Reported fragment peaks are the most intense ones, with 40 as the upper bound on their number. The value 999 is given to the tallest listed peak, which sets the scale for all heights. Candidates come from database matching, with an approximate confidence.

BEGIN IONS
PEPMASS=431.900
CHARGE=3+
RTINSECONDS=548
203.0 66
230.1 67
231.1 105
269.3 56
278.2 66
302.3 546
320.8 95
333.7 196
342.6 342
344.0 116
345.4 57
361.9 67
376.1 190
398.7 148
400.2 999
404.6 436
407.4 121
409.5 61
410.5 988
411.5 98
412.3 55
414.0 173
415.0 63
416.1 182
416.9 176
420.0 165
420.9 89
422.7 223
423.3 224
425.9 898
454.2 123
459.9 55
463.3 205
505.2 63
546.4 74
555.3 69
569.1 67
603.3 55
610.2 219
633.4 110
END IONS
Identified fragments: 376.1 = y1 +K[TMT6plex], 463.3 = y2 +S, 610.2 = y3 +M[Oxidation], 454.2 = b2 +[TMT6plex]-SH, 555.3 = b3 +T, 278.2 = b3²⁺, 342.6 = b4²⁺ +E, 416.1 = b5²⁺ +M[Oxidation], 459.9 = b6²⁺ +S, 333.7 = b4-H2O²⁺, 407.4 = b5-H2O²⁺, 425.9 = precursor-H2O³⁺
Proposed peptide: [TMT6plex]-SHTEM[Oxidation]SK[TMT6plex]
Estimated confidence: 0.95
Formula: C48[13C]8H94N12[15N]2O18S
Theoretical neutral mass: 1292.6800 Da
Intensity explained: 33%
Bond coverage: 5 of 6
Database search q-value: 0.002
Species: Mus musculus
Observed mass: 1292.678 Da

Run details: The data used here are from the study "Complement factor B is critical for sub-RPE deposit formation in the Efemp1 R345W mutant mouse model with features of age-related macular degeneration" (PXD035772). Species of origin: Mus musculus. The study tests whether alternative complement pathway factor B (Cfb) is needed for sub-RPE deposit formation in Efemp1 R345W knock-in mice, a model with features of age-related macular degeneration. Eye proteomes from aged mice of different genotypes were compared by TMT11 multiplexed quantitative proteomics. All runs are fractions of one pooled labelled sample. Whole eyes minus lens; reduction, alkylation, ethanol-chloroform precipitation, trypsin digestion, TMT11 labelling, pooled, high-pH reversed-phase fractionation into 12 fractions, SPS-MS3 on Orbitrap Fusion Lumos. Proteolysis was carried out with trypsin. MS/MS on Orbitrap Fusion Lumos, fragmentation by CID. Expect fragment mass errors of up to 0.5 m/z.